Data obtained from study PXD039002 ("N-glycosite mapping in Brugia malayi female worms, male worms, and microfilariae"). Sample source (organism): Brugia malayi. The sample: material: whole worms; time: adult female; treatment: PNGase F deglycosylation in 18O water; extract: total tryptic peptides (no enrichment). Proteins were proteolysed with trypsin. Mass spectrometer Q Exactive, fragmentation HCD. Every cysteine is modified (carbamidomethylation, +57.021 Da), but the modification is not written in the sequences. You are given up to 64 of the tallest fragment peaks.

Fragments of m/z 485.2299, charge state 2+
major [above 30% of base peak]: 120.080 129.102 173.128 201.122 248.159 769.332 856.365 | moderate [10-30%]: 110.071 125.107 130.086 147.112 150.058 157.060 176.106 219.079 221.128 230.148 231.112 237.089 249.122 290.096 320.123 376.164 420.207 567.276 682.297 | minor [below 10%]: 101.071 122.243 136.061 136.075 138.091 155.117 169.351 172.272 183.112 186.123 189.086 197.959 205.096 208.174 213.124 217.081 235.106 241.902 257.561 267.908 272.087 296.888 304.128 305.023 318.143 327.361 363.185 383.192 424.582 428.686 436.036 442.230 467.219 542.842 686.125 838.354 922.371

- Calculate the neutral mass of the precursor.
  Result 968.445 Da; calc: (m/z − 1.00728) × 2.

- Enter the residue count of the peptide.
  The peptide is 9 residues long.

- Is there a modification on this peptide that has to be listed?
  No modifications to list.

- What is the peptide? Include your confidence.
  LSSDFGDTK
Posterior probability: 0.99
Close rivals: none in contention

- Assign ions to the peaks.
  immonium F at 120.080; y1-H2O+ at 129.102; y1-NH3+ at 130.086; y1+ at 147.112; a2+ at 173.128; b2-H2O+ at 183.112; int DT-CO at 189.086; b2+ at 201.122; int FG at 205.096; int DT at 217.081; y2-H2O+ at 230.148; y2+ at 248.159; int SSD-H2O at 272.087; int SSD at 290.096; int DFG at 320.123; y3+ at 363.185; y7-H2O++ at 376.164; y4+ at 420.207; y8++ at 428.686; y5+ at 567.276; y6+ at 682.297; y7+ at 769.332; y8-H2O+ at 838.354; y8+ at 856.365

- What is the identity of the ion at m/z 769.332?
  Peak at m/z 769.332, assigned y7+: the last 7 residues (SDFGDTK), charge 1+.

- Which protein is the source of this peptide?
  Oxidored_FMN domain-containing protein (Bm7866, A0A4E9ETA3), residues 1081 to 1089.